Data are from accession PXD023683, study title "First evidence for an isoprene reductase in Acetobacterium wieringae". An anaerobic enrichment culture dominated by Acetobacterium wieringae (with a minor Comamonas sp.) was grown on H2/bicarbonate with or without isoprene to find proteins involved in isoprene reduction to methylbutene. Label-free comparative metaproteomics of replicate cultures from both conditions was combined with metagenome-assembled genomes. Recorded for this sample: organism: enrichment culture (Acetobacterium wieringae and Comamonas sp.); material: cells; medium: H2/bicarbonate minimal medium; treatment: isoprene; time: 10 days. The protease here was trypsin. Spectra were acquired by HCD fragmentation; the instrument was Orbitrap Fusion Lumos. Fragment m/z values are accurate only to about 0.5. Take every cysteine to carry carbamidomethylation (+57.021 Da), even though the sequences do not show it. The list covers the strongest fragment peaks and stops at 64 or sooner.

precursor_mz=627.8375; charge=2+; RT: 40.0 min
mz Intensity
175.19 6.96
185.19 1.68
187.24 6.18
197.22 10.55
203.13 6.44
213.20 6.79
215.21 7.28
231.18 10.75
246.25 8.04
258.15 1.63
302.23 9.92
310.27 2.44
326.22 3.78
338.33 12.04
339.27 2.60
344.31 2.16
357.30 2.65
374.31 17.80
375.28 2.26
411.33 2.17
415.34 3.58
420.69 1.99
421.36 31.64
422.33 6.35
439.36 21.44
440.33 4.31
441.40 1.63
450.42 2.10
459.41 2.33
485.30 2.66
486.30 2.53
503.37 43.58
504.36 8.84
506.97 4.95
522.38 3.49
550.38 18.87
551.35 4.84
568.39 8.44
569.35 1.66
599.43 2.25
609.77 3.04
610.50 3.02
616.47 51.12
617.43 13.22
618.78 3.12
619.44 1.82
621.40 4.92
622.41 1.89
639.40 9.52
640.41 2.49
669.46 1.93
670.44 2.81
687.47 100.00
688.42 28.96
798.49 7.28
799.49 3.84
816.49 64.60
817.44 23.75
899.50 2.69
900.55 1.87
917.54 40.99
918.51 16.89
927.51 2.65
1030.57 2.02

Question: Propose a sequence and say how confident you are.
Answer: [-17.0265]-QILTEALEQAR
Reliability: 0.99
Could also be: n/a

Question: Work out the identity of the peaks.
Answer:
mz,ion
175.19,y1
197.22,a2
246.25,y2
310.27,a3
338.33,b3
344.31,y6 2+
357.30,y3-NH3
374.31,y3
375.28,y3 13C
411.33,a4
421.36,b4-H2O
439.36,b4
440.33,b4 13C
459.41,y8 2+
485.30,y4-H2O
503.37,y4
504.36,y4 13C
550.38,b5-H2O
568.39,b5
569.35,b5 13C
599.43,y5-NH3
616.47,y5
617.43,y5 13C
621.40,b6-H2O
639.40,b6
640.41,b6 13C
669.46,y6-H2O
670.44,y6-NH3
687.47,y6
688.42,y6 13C
798.49,y7-H2O
816.49,y7
817.44,y7 13C
899.50,y8-H2O
917.54,y8
918.51,y8 13C
1030.57,y9

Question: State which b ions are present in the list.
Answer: b3, b4, b5 and b6.

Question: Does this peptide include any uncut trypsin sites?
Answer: Zero.

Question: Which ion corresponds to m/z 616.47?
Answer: That's y5 at m/z 616.47, in other words the last 5 residues (LEQAR), charge 1+.

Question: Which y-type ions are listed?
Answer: y1, y2, y3, y4, y5, y6, y7, y8 and y9.